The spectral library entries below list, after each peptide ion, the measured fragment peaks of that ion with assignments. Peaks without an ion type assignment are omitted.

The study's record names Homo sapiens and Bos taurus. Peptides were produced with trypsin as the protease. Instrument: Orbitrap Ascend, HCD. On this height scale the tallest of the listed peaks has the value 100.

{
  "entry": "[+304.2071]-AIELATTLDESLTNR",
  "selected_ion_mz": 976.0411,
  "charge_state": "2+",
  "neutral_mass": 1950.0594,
  "msms": {"175.119": [32, "y1"], "305.211": [44, "tag ion"], "348.258": [13, "a1"], "376.248": [96, "b1"], "390.206": [10, "y3"], "489.334": [56, "b2"], "503.288": [10, "y4"], "590.324": [51, "y5"], "618.366": [74, "b3"], "719.359": [100, "y6"], "731.456": [47, "b4"], "802.491": [46, "b5"], "834.397": [22, "y7"], "947.490": [32, "y8"], "967.027": [83, "parent-H2O++"], "1048.541": [22, "y9"], "1099.674": [13, "b8-H2O"], "1117.673": [10, "b8"], "1149.585": [34, "y10"], "1220.611": [48, "y11"], "1232.697": [56, "b9"], "1333.685": [63, "y12"], "1361.749": [21, "b10"], "1462.729": [54, "y13"], "1575.815": [63, "y14"]}
}
How sure: probable

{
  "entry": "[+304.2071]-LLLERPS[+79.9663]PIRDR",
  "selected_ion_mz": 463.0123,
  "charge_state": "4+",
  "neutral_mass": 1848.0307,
  "msms": {"157.107": [3, "y1-H2O"], "175.117": [35, "y1"], "273.117": [2, "y2-NH3"], "280.167": [3, "y4++"], "290.144": [5, "y2"], "305.211": [10, "tag ion"], "320.180": [3, "y5-NH3++"], "328.693": [54, "y5++"], "363.203": [2, "y6-H3PO4++"], "390.299": [8, "a1"], "399.231": [3, "int LER"], "411.728": [10, "y7-H3PO4++"], "412.191": [3, "y6++"], "418.294": [36, "b1"], "429.216": [4, "y3-NH3"], "438.516": [100, "parent-H3PO4++++"], "438.768": [74, "parent-H3PO4++++ isotope"], "458.509": [3, "parent-H2O++++"], "465.304": [10, "b5++"], "489.778": [3, "y8-H3PO4++"], "531.378": [21, "b2"], "542.304": [5, "y4-NH3"], "548.341": [32, "b7-H3PO4++"], "554.299": [5, "y9-H3PO4++"], "603.285": [2, "y9++"], "610.839": [10, "y10-H3PO4++"], "644.461": [7, "b3"], "659.828": [3, "y10++"], "667.383": [12, "y11-H3PO4++"], "716.371": [5, "y11++"], "773.502": [2, "b4"]}
}
How sure: confident

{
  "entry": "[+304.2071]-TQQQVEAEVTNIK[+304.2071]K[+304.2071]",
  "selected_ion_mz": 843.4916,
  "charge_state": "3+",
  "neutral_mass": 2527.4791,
  "msms": {"305.213": [47, "tag ion"], "406.259": [36, "b1"], "451.314": [100, "y1"], "534.319": [42, "b2"], "555.871": [18, "y4++"], "606.394": [46, "y5++"], "655.933": [28, "y6++"], "662.380": [43, "b3"], "720.447": [26, "y7++"], "790.435": [73, "b4"], "820.498": [26, "y9++"], "883.610": [53, "y2"], "889.499": [58, "b5"], "1018.545": [30, "b6"], "1039.589": [26, "b13++"], "1110.728": [35, "y4"], "1218.613": [41, "b8"]}
}
How sure: confident

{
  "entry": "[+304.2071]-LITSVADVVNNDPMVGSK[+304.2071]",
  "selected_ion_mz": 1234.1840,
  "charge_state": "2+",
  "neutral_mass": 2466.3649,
  "msms": {"305.211": [11, "tag ion"], "390.297": [10, "a1"], "418.292": [34, "b1"], "451.317": [22, "y1"], "531.379": [25, "b2"], "538.346": [10, "y2"], "595.364": [57, "y3"], "632.411": [16, "b3"], "694.431": [16, "y4"], "701.438": [5, "b4-H2O"], "719.455": [12, "b4"], "790.527": [4, "a5"], "800.515": [10, "b5-H2O"], "818.538": [20, "b5"], "889.559": [17, "b6"], "922.525": [100, "y6"], "1004.580": [39, "b7"], "1037.551": [11, "y7"], "1103.664": [28, "b8"], "1151.599": [10, "y8"], "1202.700": [25, "b9"], "1265.650": [21, "y9"], "1316.779": [5, "b10"], "1364.713": [18, "y10"], "1430.834": [5, "b11"], "1463.795": [8, "y11"], "1528.839": [5, "b12-NH3"], "1545.824": [47, "b12"], "1578.787": [9, "y12"], "1649.836": [10, "y13"], "1650.836": [12, "y13 isotope"], "1773.911": [9, "b14"], "1872.968": [9, "b15"]}
}
How sure: confident

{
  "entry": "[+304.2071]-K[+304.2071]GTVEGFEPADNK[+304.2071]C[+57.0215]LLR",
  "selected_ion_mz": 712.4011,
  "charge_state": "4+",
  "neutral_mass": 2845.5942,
  "msms": {"175.118": [61, "y1"], "305.213": [41, "tag ion"], "369.255": [26, "b1++"], "448.291": [22, "b3++"], "497.827": [30, "b4++"], "507.268": [16, "y10+++"], "553.331": [13, "b5-H2O++"], "554.330": [100, "y6++"], "562.341": [34, "b5++"], "590.870": [28, "b6++"], "664.393": [21, "b7++"], "695.903": [64, "y9++"], "708.132": [34, "parent-NH3++++"], "708.387": [31, "parent-NH3++++ isotope"], "728.911": [97, "b8++"], "862.456": [25, "y12++"], "870.463": [43, "b11++"], "926.958": [28, "y13++"], "1390.749": [18, "y9"]}
}
How sure: confident

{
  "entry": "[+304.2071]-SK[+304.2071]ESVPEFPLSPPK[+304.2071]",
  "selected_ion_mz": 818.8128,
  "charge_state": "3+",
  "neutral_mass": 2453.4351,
  "msms": {"323.216": [33, "y3++"], "451.316": [42, "y1"], "548.374": [32, "y2"], "570.349": [67, "b5++"], "645.418": [100, "y3"], "683.398": [46, "b7++"], "732.444": [34, "y4"], "905.516": [42, "b11++"], "942.580": [35, "y6"], "1139.691": [45, "b5"]}
}
How sure: confident